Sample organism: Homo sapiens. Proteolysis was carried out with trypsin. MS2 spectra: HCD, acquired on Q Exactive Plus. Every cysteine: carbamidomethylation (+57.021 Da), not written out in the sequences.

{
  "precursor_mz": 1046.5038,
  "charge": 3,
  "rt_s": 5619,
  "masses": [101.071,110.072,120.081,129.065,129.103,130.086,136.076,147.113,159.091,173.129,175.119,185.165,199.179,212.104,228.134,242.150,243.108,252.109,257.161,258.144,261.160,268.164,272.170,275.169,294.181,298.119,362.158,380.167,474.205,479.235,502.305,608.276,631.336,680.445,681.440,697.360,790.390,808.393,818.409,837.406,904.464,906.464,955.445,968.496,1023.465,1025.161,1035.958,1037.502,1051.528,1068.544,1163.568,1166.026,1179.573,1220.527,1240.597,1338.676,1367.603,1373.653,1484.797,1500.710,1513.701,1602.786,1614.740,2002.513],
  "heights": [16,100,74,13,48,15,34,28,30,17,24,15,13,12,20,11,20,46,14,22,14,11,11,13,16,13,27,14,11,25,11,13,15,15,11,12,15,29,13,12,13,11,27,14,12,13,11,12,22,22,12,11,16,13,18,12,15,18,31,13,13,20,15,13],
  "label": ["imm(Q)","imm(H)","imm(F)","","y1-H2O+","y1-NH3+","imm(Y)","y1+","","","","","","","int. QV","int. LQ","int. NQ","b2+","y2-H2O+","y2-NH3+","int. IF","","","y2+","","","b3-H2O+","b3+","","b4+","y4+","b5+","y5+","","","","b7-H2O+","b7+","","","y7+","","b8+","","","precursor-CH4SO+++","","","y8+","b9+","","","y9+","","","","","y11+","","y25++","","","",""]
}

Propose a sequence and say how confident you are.
#1 HNQVESIFLSAIDM(ox)YGHQFCIENLQK - 0.99

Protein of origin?
Acetyl-CoA carboxylase 1 (ACACA, Q13085), residues 1097 to 1122.

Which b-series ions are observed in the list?
b2, b3, b4, b5, b7, b8 and b9.

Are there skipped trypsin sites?
None were missed.

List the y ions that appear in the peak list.
y1, y2, y4, y5, y7, y8, y9, y11 and y25.